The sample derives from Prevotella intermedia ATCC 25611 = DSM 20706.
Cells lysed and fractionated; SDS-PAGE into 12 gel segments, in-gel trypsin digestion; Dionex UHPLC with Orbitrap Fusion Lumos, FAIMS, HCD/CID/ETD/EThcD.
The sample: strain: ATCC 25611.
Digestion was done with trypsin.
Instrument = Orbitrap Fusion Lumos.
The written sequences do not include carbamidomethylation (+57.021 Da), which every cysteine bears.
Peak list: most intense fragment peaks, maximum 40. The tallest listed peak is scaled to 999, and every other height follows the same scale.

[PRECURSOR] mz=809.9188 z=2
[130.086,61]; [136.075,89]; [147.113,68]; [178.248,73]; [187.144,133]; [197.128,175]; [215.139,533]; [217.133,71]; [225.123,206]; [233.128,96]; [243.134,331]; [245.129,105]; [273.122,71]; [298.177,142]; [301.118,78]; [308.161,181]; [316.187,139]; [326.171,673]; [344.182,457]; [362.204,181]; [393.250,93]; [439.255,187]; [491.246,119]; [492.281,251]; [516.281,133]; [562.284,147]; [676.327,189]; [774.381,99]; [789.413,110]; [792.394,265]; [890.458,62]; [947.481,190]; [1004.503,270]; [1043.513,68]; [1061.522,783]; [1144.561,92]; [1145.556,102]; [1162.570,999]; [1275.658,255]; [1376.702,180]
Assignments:
ion	m/z
y1-NH3	130.086
y1	147.113
a2	215.139
b2-H2O	225.123
b2	243.134
internal TGGG	273.122
a3	316.187
b3-H2O	326.171
b3	344.182
y3	362.204
b4-H2O	439.255
y4	491.246
y5	562.284
y6	676.327
y7	789.413
y8	890.458
y9	947.481
y10	1004.503
y11-H2O	1043.513
y11	1061.522
y12-H2O	1144.561
y12-H2O 13C	1145.556
y12	1162.570
y13	1275.658
y14	1376.702
Candidates, best first: {"(+42.01)-SLTITGGGTLNAESQK": "85%"}
Modified residues: acetylation on the N-terminus | Calculated mass: 1617.8210 Da | Precursor mass error: +1.3 ppm | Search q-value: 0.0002 | Precursor neutral mass: 1617.823 Da